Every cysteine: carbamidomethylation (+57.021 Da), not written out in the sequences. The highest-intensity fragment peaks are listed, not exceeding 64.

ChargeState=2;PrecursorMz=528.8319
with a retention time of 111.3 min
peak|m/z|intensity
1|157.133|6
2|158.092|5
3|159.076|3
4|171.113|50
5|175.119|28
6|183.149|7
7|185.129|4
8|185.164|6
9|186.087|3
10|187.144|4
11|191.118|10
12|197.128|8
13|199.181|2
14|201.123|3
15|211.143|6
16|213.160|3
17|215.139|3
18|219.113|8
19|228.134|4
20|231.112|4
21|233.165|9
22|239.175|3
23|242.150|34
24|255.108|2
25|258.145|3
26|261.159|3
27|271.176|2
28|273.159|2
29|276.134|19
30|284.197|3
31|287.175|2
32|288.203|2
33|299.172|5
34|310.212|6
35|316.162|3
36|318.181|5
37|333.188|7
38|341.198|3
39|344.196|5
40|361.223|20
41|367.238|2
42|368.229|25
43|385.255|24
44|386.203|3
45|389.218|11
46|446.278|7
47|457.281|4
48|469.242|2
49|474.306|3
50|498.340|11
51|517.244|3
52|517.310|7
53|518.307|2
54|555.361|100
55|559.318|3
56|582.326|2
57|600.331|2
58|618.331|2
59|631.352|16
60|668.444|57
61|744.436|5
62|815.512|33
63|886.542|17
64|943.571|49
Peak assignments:
- 175.12: y(1) +R
- 288.20: y(2) +I
- 385.26: y(3) +P
- 498.34: y(4) +L
- 555.36: y(5) +G
- 668.44: y(6) +L
- 815.51: y(7) +F
- 886.54: y(8) +A
- 943.57: y(9) +G
- 171.11: b(2) +IG
- 242.15: b(3) +A
- 389.22: b(4) +F
- 559.32: b(6) +LG
- 158.09: y(1)-NH3
- 271.18: y(2)-NH3
- 368.23: y(3)-NH3
- 361.22: a(4)
- 183.15: internal-LP-CO
- 191.12: internal-AF-CO
- 211.14: internal-LP
- 219.11: internal-AF
- 233.17: internal-FL-CO
- 261.16: internal-FL
- 276.13: internal-GAF
- 284.20: internal-LGL
- 318.18: internal-FLG
Plausible peptides: {"IGAFLGLPIR": "99%"}
Chemical formula: C51H85N13O11 | Calculated monoisotopic mass: 1055.6492 Da | Error: +0.1 ppm | Share of listed intensity explained: 78% | Bonds covered: 9 of 9 | Source protein: Sulfotransferase family protein (SPO2648, Q5LQ48) | Organism: Ruegeria pomeroyi | Neutral mass: 1055.649 Da | Order not shown by the fragments: none

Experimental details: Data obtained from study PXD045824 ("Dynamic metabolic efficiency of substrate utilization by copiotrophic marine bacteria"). The study's record names Alteromonas macleodii and Ruegeria pomeroyi DSS-3. Sample details: strain: DSS-3; material: cells; medium: glucose + acetate. Digestion protease: trypsin. Instrument used: Orbitrap Fusion.